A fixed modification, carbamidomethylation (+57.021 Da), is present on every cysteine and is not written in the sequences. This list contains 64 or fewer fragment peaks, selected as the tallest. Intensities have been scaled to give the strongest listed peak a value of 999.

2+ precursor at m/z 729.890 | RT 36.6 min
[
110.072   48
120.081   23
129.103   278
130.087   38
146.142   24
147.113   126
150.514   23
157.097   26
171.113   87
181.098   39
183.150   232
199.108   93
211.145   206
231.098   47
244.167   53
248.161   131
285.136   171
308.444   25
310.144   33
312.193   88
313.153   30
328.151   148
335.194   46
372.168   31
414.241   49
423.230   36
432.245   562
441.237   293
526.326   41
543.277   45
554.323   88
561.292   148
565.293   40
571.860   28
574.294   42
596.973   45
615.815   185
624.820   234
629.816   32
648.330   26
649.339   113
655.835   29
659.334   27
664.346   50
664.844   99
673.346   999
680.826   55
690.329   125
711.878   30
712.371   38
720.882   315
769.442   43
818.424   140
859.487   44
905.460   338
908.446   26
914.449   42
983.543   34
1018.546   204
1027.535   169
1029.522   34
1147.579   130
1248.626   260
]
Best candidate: LPTELSKEEPSTK, confident
Monoisotopic mass: 1457.7613 Da
Explained intensity: 85%
Bond coverage: 12 of 12
From protein: Coilin (COIL, P38432)
Location: 275-287
Observed mass: 1457.765 Da
Annotation: {"y1-H2O": 129.103, "y1-NH3": 130.087, "y1": 147.113, "int(PT-CO)": 171.113, "int(PT-H2O)": 181.098, "a2": 183.150, "int(PT)": 199.108, "b2": 211.145, "int(TE)": 231.098, "y2": 248.161, "b3": 312.193, "int(PTE)": 328.151, "y3": 335.194, "y4-H2O": 414.241, "b4-H2O": 423.230, "y4": 432.245, "b4": 441.237, "a5": 526.326, "y5-H2O": 543.277, "b5": 554.323, "y5": 561.292, "y10-H2O++": 565.293, "y10++": 574.294, "y11-H2O++": 615.815, "y11++": 624.820, "b12-NH3++": 648.330, "y12-H2O++": 664.346, "y12-NH3++": 664.844, "y12++": 673.346, "y6": 690.329, "precursor-H2O++": 720.882, "b7": 769.442, "y7": 818.424, "y8": 905.460, "y9": 1018.546, "b9": 1027.535, "y10": 1147.579, "y11": 1248.626}

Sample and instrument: In terms of species, the sample is from Homo sapiens. Peptides were generated by digestion with trypsin. Frag. method: HCD.